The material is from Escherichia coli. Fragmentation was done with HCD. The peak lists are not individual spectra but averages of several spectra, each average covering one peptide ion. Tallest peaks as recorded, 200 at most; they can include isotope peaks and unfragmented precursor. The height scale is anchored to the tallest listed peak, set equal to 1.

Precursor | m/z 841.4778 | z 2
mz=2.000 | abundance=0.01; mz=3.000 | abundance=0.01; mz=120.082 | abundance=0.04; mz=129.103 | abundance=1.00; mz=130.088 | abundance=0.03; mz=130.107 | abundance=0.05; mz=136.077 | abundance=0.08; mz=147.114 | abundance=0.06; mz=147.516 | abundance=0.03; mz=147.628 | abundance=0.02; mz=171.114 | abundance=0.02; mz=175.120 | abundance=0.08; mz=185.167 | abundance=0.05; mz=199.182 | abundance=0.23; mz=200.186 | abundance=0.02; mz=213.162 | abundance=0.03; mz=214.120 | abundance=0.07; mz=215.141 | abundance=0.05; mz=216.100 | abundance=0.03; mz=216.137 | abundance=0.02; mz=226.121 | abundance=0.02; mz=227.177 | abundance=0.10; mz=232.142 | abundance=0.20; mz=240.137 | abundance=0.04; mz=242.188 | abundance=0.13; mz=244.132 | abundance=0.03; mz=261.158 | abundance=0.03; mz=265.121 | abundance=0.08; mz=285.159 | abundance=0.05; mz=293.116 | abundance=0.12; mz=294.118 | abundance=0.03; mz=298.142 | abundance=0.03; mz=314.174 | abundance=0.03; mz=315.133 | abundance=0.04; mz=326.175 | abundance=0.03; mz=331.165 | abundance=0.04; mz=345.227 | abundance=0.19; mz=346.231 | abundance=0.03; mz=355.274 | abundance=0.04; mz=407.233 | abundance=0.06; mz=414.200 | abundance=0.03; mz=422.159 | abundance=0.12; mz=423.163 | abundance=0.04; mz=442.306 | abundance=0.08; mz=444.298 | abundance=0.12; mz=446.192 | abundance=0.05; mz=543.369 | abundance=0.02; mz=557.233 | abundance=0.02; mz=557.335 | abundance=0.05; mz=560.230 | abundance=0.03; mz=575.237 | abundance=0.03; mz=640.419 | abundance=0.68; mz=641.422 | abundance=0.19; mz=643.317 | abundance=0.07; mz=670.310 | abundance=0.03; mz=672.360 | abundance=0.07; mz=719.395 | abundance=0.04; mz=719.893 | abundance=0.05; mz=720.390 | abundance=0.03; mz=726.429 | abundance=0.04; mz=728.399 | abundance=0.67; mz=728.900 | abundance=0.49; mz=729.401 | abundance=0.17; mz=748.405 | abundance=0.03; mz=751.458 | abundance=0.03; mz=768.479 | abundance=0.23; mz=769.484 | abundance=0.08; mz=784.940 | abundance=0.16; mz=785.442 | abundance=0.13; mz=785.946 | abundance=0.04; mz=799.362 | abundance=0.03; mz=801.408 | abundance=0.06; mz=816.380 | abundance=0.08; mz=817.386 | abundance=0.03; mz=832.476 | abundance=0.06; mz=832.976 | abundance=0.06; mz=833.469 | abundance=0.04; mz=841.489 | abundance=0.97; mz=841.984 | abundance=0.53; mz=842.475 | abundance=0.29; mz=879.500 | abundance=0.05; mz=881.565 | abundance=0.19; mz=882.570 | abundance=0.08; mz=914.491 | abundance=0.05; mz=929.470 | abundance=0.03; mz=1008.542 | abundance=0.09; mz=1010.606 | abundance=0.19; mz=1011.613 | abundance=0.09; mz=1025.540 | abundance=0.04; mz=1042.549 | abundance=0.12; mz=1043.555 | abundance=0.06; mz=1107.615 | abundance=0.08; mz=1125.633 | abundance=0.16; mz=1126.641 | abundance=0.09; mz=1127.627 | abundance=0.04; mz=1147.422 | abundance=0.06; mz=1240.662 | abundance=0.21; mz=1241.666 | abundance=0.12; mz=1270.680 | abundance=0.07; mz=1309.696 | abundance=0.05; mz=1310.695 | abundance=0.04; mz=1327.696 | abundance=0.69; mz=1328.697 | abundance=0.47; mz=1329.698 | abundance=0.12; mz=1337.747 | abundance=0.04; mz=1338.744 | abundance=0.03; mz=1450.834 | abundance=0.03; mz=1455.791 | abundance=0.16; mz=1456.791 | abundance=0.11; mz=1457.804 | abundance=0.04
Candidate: ILKSDDELQPVVIGR
Probability: 99%
Other contenders: nothing close
Modified residues: none
Formula: C74H128N20O24
Matched intensity: 77%
Cleavages seen: 14 of 14
Fragment annotation: 171.11 is internal IG; 175.12 is y1; 185.17 is internal VI-28; 199.18 is a2; 200.19 is a2 13C; 213.16 is internal VI; 216.14 is internal KS; 226.12 is internal QP; 227.18 is b2; 232.14 is y2; 242.19 is internal LK; 331.17 is internal KSD; 345.23 is y3; 346.23 is y3 13C; 355.27 is b3; 442.31 is b4; 444.30 is y4; 446.19 is internal KSDD; 543.37 is y5; 557.34 is b5; 640.42 is y6; 641.42 is y6 13C; 672.36 is b6; 719.40 is y13-18^2; 719.89 is y13-17^2; 720.39 is y13-17^2 13C; 728.40 is y13^2; 728.90 is y13^2 13C; 729.40 is y13^2 13C2; 751.46 is y7-17; 768.48 is y7; 769.48 is y7 13C; 784.94 is y14^2; 785.44 is y14^2 13C; 785.95 is y14^2 13C2; 801.41 is b7; 832.48 is p-18^2; 832.98 is p-17^2; 833.47 is p-17^2 13C; 841.49 is p^2; 841.98 is p^2 13C; 842.48 is p^2 13C2; 881.57 is y8; 882.57 is y8 13C; 914.49 is b8; 1010.61 is y9; 1011.61 is y9 13C; 1042.55 is b9; 1043.56 is b9 13C; 1107.62 is y10-18; 1125.63 is y10; 1126.64 is y10 13C; 1127.63 is y10 13C2; 1240.66 is y11; 1241.67 is y11 13C; 1309.70 is y12-18; 1310.70 is y12-18 13C; 1327.70 is y12; 1328.70 is y12 13C; 1329.70 is y12 13C2; 1337.75 is b12; 1338.74 is b12 13C; 1450.83 is b13; 1455.79 is y13; 1456.79 is y13 13C; 1457.80 is y13 13C2